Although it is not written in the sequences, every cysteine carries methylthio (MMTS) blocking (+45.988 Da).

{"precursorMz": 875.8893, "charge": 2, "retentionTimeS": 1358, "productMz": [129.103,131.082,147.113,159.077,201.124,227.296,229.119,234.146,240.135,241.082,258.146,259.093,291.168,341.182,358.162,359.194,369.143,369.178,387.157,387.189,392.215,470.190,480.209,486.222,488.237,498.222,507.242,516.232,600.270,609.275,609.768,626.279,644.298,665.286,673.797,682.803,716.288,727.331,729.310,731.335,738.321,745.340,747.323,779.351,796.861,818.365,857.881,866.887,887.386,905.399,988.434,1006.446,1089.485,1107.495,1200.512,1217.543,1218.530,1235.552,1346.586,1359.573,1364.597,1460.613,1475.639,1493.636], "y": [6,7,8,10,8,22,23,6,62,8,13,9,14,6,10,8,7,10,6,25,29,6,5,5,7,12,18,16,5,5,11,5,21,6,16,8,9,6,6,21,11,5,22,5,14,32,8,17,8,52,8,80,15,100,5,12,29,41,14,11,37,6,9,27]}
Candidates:
#1 GTVEEQTTSSSHDTGSK	0.99
Elemental formula: C68H111N21O33
Monoisotopic mass: 1749.7653 Da
Mass error: -0.7 ppm
Matched intensity: 78%
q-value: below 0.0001
Precursor neutral mass: 1749.764 Da
Order not shown by the fragments: G1-T2, Q6-T7, S11-H12
Explained peaks: y1-H2O (129.103), a2 (131.082), y1 (147.113), b2 (159.077), int TV (201.124), int VE (229.119), y2 (234.146), b3-H2O (240.135), int EE-H2O (241.082), b3 (258.146), int EE (259.093), y3 (291.168), int VEE (358.162), a4 (359.194), b4-H2O (369.178), b4 (387.189), y4 (392.215), int VEEQ (486.222), a5 (488.237), b5-H2O (498.222), y5 (507.242), b5 (516.232), y12-H2O^2+ (609.275), y12-NH3^2+ (609.768), b6-H2O (626.279), y13-H2O^2+ (673.797), y13^2+ (682.803), b7-H2O (727.331), y7 (731.335), y14-H2O^2+ (738.321), b7 (745.340), y14^2+ (747.323), y15^2+ (796.861), y8 (818.365), p-H2O^2+ (866.887), y9-H2O (887.386), y9 (905.399), y10-H2O (988.434), y10 (1006.446), y12-H2O (1217.543), y12-NH3 (1218.530), y12 (1235.552), y13-H2O (1346.586), b13 (1359.573), y13 (1364.597), b14 (1460.613), y14-H2O (1475.639), y14 (1493.636)

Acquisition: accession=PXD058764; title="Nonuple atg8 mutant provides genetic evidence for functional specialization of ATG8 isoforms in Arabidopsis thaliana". Sample: Arabidopsis thaliana. Protein cleavage by trypsin. Fragment spectra were generated by HCD and measured on Orbitrap Exploris 480.